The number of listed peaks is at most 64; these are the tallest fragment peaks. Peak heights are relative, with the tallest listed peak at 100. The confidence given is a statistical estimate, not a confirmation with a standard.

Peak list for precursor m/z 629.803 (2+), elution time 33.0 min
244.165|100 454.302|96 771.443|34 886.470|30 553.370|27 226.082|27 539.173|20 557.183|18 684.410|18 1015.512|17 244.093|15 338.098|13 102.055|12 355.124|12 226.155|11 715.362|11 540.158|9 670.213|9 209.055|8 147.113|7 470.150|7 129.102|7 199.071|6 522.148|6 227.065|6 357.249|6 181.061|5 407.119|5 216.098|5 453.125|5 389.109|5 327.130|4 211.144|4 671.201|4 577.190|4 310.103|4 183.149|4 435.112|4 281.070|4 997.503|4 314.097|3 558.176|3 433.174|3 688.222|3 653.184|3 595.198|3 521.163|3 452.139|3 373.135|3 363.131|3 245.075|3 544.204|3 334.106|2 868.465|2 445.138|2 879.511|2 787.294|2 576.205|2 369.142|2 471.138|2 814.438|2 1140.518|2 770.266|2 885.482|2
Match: ENEDSMVPLPK [99%]
Modified residues: none | Theoretical neutral mass: 1257.5911 Da | Intensity explained: 74% | Bond coverage: 9 of 10 | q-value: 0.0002
Peak assignments:
244.165|100[y2] 454.302|96[y4] 771.443|34[y7] 886.470|30[y8] 553.370|27[y5] 226.082|27[b2-H2O] 539.173|20[unknown] 557.183|18[b5-H2O] 684.410|18[y6] 1015.512|17[y9] 244.093|15[b2] 338.098|13[unknown] 102.055|12[a1] 355.124|12[b3-H2O] 226.155|11[y2-H2O] 715.362|11[unknown] 540.158|9[unknown] 670.213|9[unknown] 209.055|8[unknown] 147.113|7[y1] 470.150|7[b4-H2O] 129.102|7[y1-H2O] 199.071|6[unknown] 522.148|6[unknown] 227.065|6[b2-NH3] 357.249|6[y3] 181.061|5[unknown] 407.119|5[unknown] 216.098|5[a2] 453.125|5[unknown] 389.109|5[unknown] 327.130|4[unknown] 211.144|4[PL internal] 671.201|4[unknown] 577.190|4[unknown] 310.103|4[unknown] 183.149|4[PL-CO internal] 435.112|4[unknown] 281.070|4[unknown] 997.503|4[y9-H2O] 314.097|3[unknown] 558.176|3[unknown] 433.174|3[DSMV internal] 688.222|3[b6-H2O] 653.184|3[unknown] 595.198|3[unknown] 521.163|3[unknown] 452.139|3[unknown] 373.135|3[b3] 363.131|3[unknown] 245.075|3[ED internal] 544.204|3[unknown] 334.106|2[DSM internal] 868.465|2[y8-H2O] 445.138|2[unknown] 879.511|2[unknown] 787.294|2[b7-H2O] 576.205|2[unknown] 369.142|2[unknown] 471.138|2[b4-NH3] 814.438|2[unknown] 1140.518|2[unknown] 770.266|2[unknown] 885.482|2[unknown]

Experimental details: Synthetic tryptic peptide pools, 1 h LC gradient, Orbitrap Fusion Lumos, DDA with HCD, ion trap CID, ETD fragmentation methods. Conditions of this sample: run type: standard; material: synthetic tryptic peptide pool. Ion dissociation was performed by HCD. The sample consists of synthetic peptides.